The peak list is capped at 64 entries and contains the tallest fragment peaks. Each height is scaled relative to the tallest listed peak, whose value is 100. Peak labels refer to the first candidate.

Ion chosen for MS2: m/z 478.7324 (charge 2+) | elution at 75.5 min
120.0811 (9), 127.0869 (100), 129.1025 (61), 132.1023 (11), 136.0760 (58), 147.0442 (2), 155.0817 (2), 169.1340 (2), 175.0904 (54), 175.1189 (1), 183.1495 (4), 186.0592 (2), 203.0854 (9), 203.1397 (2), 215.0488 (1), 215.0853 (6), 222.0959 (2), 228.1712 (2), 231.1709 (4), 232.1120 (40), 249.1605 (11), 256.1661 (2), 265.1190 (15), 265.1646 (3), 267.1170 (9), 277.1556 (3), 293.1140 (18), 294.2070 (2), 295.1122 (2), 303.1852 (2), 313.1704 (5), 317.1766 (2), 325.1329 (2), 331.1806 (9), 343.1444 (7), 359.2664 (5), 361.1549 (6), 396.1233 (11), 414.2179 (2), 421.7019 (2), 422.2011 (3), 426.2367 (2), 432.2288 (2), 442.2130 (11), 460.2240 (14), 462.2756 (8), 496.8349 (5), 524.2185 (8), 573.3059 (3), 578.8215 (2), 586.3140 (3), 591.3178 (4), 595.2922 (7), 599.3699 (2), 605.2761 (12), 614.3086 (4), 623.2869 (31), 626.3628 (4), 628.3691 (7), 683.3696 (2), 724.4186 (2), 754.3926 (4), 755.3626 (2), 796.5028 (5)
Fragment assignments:
y1	132.1023
y2	231.1709
y3	359.2664
y4	462.2756
y5	591.3178
b2	203.0854
y5-H2O	573.3059
a2	175.0904
int CKV	331.1806
int ECK-H2O	343.1444
int ECK	361.1549
int YEC	396.1233
int ECKV	460.2240
int YECK	524.2185
immonium Y	136.0760
Interpretation: AMYECKVI [0.99]
PTMs: none
Molecular formula: C42H69N9O12S2
Precursor mass error: -0.5 ppm
Protein match: Insulin-induced gene 2 protein (INSIG2, Q9Y5U4)
Neutral mass: 955.450 Da

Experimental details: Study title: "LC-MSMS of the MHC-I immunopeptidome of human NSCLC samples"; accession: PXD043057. Sample from Homo sapiens. Conditions of this sample: material: lung tumor tissue; clinical group: non-small cell lung carcinoma; extract: MHC class I immunoprecipitation (W6/32), eluted peptides. Peptides analyzed as is, no protease digest. Recorded on orbitrap.